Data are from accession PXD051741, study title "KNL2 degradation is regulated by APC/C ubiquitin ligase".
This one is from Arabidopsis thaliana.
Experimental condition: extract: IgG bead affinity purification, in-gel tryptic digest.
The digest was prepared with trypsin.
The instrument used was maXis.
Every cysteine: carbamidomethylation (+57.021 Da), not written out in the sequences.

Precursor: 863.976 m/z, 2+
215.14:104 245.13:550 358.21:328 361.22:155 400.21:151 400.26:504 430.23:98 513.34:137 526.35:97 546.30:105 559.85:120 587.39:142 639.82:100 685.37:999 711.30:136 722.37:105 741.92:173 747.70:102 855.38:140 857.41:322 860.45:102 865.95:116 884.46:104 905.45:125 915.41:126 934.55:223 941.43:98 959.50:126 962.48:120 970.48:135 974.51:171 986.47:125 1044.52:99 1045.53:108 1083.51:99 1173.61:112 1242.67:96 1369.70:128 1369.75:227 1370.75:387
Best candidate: [+26.0157]-FALPVEDM[+15.9949]VLGLPVGK, long shot, 35%
Fragment matches: 245.13 is b2, 358.21 is b3, 400.26 is y4, 513.34 is y5, 685.37 is y13++, 741.92 is y14++, 1044.52 is b9, 1173.61 is y11, 1369.75 is y13